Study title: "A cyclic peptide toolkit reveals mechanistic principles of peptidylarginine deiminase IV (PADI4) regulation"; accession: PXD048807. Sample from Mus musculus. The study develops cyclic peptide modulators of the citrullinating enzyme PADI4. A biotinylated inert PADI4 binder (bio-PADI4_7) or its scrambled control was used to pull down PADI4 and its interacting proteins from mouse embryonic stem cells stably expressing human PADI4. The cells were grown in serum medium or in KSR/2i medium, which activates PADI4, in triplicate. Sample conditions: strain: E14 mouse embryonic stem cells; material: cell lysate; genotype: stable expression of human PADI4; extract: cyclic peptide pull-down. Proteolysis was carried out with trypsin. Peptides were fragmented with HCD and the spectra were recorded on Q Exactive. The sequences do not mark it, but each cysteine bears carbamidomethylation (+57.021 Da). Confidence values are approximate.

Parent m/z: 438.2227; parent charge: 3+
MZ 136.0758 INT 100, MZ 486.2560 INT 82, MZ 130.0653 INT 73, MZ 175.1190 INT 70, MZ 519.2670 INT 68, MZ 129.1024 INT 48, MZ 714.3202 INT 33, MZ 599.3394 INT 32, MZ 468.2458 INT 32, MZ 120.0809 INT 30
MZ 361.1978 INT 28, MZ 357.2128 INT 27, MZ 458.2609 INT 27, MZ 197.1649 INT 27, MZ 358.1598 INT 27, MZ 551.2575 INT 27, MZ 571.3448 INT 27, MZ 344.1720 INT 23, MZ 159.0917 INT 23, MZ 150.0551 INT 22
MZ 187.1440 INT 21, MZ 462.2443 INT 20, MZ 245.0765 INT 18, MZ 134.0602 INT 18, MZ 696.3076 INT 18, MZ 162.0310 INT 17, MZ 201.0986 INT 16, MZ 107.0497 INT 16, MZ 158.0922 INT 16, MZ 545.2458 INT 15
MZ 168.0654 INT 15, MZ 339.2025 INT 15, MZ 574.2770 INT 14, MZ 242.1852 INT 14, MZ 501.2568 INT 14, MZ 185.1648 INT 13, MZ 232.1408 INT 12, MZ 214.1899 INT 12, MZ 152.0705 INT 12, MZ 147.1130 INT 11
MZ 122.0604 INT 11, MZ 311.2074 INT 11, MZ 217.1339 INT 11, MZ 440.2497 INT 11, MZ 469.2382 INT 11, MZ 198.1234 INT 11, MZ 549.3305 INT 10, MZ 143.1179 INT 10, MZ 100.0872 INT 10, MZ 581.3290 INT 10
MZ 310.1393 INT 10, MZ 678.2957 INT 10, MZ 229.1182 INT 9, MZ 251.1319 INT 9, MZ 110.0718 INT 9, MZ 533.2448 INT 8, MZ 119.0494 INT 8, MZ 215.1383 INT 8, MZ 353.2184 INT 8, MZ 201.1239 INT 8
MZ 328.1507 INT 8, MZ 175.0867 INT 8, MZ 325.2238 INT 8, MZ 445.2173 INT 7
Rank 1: not identified
Measured neutral mass: 1311.646 Da